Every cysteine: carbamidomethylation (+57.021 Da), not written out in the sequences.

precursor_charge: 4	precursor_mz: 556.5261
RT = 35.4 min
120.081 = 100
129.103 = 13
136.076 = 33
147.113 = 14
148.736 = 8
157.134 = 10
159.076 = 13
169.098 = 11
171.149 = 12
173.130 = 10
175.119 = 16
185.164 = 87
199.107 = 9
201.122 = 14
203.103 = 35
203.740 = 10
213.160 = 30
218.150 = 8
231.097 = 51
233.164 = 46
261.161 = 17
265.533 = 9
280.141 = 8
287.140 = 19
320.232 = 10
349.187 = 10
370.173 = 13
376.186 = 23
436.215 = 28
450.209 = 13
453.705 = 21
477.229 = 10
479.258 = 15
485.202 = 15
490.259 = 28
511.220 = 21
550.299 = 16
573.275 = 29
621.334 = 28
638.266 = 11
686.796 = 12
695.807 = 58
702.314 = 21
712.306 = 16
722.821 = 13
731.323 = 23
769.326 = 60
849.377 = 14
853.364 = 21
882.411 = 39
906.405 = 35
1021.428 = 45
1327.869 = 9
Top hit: VILDLHAAPGSQN(+0.98)GFEHSSSR (high, 99%)
Mods: deamidation on N13
Chemical formula: C95H147N29O33
Bonds covered: 11 of 20
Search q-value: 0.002
Explained peaks: y_1 at 175.119; y_3 at 349.187; y_4 at 436.215; y_5 at 573.275; y_5(2+) at 287.140; y_6 at 702.314; y_7 at 849.377; y_8 at 906.405; y_8(2+) at 453.705; y_9 at 1021.428; y_9(2+) at 511.220; y_13(2+) at 695.807; y_14(2+) at 731.323; b_2 at 213.160; y_12-H2O(2+) at 638.266; y_13-H2O(2+) at 686.796; a_2 at 185.164; AP internal at 169.098; HAA internal at 280.141; PGSQ internal at 370.173; LDLH internal at 479.258; PGSQN(+0.98) internal at 485.202; imm(F) at 120.081

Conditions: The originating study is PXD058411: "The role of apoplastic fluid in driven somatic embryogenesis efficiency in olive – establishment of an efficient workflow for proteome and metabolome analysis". In terms of species, the sample is from Olea europaea subsp. europaea. The sample: strain: cultivar Galega vulgar, embryogenic line; material: conditioned culture medium (secretome). Proteins were proteolysed with trypsin. Source instrument: Orbitrap Exploris 240.